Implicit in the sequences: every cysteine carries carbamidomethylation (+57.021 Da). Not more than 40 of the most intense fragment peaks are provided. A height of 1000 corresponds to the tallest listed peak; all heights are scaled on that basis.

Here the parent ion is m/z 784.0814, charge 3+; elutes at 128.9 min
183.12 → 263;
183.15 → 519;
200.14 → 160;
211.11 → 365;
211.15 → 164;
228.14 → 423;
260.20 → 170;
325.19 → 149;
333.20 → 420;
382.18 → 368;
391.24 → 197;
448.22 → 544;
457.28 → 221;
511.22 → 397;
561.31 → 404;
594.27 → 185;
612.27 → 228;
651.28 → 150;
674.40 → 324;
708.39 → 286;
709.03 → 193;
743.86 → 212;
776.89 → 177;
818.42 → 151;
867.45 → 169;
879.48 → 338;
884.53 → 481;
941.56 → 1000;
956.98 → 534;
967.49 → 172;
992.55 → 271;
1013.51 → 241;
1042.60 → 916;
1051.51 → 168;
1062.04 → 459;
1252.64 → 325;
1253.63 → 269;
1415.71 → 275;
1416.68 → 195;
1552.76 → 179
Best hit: INPLGGFVHYGEVTNDFVMLK (fairly confident, 90%)
Modified residues: none
Theoretical neutral mass: 2349.1827 Da
Matched intensity: 30%
Bonds covered: 9 of 20
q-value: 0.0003
From protein: Large ribosomal subunit protein uL3 (RPL3, P39023)
Residues: 314-334
Species: Homo sapiens
Observed mass: 2349.222 Da
Termini: one end was not made by the enzyme
Stretches of unproven order: I1-N2, G5-V8, G11-V13, T14-V18, L20-K21
Matched peaks:
  200.14 a2
  211.11 b2-NH3
  228.14 b2
  260.20 y2
  325.19 b3
  391.24 y3
  776.89 y13++
  956.98 y17++
  967.49 y8
  1013.51 y18++
  1062.04 y19++
  1252.64 y11
  1415.71 y12
  1552.76 y13

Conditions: Species sampled: Homo sapiens. Sample details: strain: HK-2; material: cells; treatment: sodium oxalate. Peptides were generated by digestion with trypsin. These are HCD spectra acquired on Q Exactive.